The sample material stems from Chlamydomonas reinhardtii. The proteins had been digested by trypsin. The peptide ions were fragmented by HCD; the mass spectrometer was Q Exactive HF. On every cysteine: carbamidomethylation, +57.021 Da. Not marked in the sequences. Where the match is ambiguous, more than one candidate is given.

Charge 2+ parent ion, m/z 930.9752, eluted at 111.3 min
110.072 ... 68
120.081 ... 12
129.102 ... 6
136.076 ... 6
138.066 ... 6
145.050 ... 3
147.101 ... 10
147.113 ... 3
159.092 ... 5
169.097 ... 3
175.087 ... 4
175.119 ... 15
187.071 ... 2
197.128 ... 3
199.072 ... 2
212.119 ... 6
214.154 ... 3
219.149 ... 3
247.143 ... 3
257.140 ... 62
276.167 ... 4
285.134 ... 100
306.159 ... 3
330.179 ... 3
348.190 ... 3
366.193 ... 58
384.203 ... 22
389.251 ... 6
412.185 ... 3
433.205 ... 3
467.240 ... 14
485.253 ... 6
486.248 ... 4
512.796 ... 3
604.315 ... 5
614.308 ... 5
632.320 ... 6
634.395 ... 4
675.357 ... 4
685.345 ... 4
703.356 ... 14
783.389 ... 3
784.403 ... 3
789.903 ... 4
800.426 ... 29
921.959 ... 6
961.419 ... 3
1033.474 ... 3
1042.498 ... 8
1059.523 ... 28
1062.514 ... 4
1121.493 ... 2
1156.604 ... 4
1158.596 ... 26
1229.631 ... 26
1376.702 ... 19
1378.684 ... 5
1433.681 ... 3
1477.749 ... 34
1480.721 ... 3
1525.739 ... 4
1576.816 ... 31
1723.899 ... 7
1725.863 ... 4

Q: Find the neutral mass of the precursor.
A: 1859.936 Da. Working: subtract the proton mass 1.00728 from the m/z, then multiply by 2.

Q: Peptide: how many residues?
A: Residues: 16.

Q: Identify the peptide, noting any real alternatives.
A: {"HFVTFAVQMPNAEITR": 0.99}

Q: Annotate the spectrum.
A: 110.072 [H immonium], 120.081 [F immonium], 175.119 [y1], 219.149 [internal-FV-CO], 247.143 [internal-FV], 257.140 [a2], 276.167 [y2], 285.134 [b2], 330.179 [internal-FVT-H2O], 348.190 [internal-FVT], 366.193 [b3-H2O], 384.203 [b3], 389.251 [y3], 412.185 [internal-PNAE], 467.240 [b4-H2O], 485.253 [b4], 614.308 [b5-H2O], 632.320 [b5], 685.345 [b6-H2O], 703.356 [b6], 800.426 [y7], 1042.498 [y9-NH3], 1059.523 [y9], 1229.631 [y11], 1376.702 [y12], 1477.749 [y13], 1576.816 [y14], 1723.899 [y15]

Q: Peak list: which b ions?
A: b2, b3, b4, b5 and b6.

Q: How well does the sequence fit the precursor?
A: The computed m/z is 930.9749; the error is therefore +0.3 ppm.